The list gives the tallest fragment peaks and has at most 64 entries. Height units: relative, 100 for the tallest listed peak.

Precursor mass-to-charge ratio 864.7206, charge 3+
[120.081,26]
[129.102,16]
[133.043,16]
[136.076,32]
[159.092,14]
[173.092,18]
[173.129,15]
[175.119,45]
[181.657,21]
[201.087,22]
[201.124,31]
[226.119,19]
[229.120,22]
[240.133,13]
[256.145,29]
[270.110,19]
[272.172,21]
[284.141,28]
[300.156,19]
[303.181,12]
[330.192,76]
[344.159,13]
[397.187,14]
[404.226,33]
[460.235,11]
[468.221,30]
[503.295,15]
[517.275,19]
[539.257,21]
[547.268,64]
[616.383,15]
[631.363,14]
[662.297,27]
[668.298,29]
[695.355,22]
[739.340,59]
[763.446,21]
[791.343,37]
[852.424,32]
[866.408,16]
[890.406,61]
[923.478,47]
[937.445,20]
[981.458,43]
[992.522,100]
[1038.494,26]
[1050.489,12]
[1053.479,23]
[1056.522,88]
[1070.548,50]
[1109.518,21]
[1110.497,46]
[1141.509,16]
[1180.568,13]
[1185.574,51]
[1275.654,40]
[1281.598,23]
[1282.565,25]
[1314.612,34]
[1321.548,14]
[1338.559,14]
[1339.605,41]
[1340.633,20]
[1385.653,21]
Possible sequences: {"STAHAAEALEC(cam)LGGNGYVEDSGMPR": "near certain"}
Formula: C106H166N32O40S2
Intensity explained: 35%
Bonds covered: 18 of 24
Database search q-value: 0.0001
Protein's organism: Mycobacterium tuberculosis
Observed mass: 2591.140 Da
Interpreted peaks: 175.12: y1 | 272.17: y2 | 460.24: y4 | 547.27: y5 | 662.30: y6 | 791.34: y7 | 890.41: y8 | 1053.48: y9 | 1110.50: y10 | 1338.56: y13 | 397.19: b4 | 468.22: b5 | 539.26: b6 | 668.30: b7 | 739.34: b8 | 852.42: b9 | 981.46: b10 | 1141.51: b11 | 1321.55: y13-NH3 | 133.04: imm C(cam) | 136.08: imm Y
Further peaks fit a co-eluting peptide: VTGSAEDFC(cam)FLVTQR [z=2] - 201.12: b2 | 303.18: y2 | 404.23: y3 | 503.30: y4 | 616.38: y5 | 763.45: y6 | 923.48: y7 | 1070.55: y8 | 1185.57: y9 | 1314.61: y10 | 1385.65: y11

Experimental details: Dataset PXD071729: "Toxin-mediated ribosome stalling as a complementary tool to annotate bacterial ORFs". The sample was obtained from Mycobacterium tuberculosis H37Rv. enzyme=trypsin. The data come from Orbitrap Eclipse.